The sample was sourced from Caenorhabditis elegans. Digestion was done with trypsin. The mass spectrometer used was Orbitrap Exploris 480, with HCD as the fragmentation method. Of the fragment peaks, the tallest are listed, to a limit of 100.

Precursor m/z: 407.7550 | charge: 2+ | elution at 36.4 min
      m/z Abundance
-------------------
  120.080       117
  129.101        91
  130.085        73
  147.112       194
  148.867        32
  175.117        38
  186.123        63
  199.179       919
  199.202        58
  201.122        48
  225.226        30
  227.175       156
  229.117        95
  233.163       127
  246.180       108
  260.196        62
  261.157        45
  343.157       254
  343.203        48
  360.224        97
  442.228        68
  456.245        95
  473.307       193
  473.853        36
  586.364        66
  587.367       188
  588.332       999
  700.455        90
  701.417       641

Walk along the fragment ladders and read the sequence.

At charge 2+, a precursor m/z of 407.7550 gives a neutral mass of 813.495 Da.

y ions read from the C-terminal end; the starting point is water plus a proton (19.018):
y1 147.112: +128.094 = K
y2 246.180: +99.068 = V
y3 360.224: +114.044 = N
y4 473.307: +113.083 = L/I
y5 588.332: +115.025 = D
y6 701.417: +113.085 = L/I
The whole peptide (MH+) lies 113.09 above the last y ion, matching L/I

Result: LLDLNVK, 813.496 Da (calculated). The mass differences alone cannot distinguish L from I.

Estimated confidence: 99%
Peak identities:
y1-H2O	129.10
y1-NH3	130.09
y1	147.11
a2	199.18
int(LD-CO)	201.12
b2	227.18
int(LD)	229.12
y2	246.18
y3	360.22
int(DLNV)	442.23
int(LDLN)	456.25
y4	473.31
y5	588.33
y6	701.42